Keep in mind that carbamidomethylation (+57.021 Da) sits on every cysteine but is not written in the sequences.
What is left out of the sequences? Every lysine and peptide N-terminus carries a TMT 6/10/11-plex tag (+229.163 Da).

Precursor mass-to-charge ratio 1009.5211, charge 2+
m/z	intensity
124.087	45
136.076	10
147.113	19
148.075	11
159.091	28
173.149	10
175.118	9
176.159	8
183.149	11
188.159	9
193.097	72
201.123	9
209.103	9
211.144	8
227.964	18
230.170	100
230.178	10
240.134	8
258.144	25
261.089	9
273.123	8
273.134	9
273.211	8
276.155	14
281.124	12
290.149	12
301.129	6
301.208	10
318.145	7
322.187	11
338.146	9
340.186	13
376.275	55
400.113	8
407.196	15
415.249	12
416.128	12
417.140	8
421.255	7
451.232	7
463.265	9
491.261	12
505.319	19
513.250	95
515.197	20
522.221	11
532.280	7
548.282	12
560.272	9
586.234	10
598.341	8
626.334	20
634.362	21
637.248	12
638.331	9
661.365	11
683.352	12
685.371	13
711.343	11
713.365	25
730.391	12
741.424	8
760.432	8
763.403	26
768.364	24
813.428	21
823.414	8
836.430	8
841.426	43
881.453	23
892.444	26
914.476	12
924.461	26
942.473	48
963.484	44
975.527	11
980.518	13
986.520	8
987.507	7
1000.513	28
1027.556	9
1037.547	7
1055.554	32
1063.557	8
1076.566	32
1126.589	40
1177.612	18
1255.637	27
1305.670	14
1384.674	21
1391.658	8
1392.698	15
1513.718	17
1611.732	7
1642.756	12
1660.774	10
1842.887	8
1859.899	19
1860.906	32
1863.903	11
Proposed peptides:
1) AN(-nh3)DLSQTLAEEEEK (0.35)
Neutral mass: 2017.028 Da
Matched peaks: 201.12: int(LS), 230.17: cleaved tag, 273.21: a1, 301.21: b1, 376.28: y1, 505.32: y2, 513.25: b3, 598.34: a4, 626.33: b4, 634.36: y3, 685.37: a5, 713.37: b5, 763.40: y4, 813.43: a6, 823.41: b6-18, 841.43: b6, 892.44: y5, 914.48: a7, 924.46: b7-18, 942.47: b7, 963.48: y6, 1000.51: parent-18^2, 1027.56: a8, 1037.55: b8-18, 1055.55: b8, 1076.57: y7, 1126.59: b9, 1177.61: y8, 1255.64: b10, 1305.67: y9, 1384.67: b11, 1392.70: y10, 1513.72: b12, 1642.76: b13

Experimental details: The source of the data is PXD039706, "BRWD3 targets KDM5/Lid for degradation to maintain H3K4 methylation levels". The biological source of the sample is Drosophila melanogaster. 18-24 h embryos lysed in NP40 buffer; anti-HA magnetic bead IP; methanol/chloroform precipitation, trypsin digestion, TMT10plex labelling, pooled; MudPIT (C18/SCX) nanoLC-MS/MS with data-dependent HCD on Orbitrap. Sample details: material: embryos; time: 18-24 h after egg laying; extract: anti-HA immunoprecipitation; mixed conditions: BRWD3-HA IP and Oregon-R control IP, 3 replicates each. Enzymatic digestion was performed using trypsin. How were the spectra acquired? On Orbitrap Fusion, using HCD.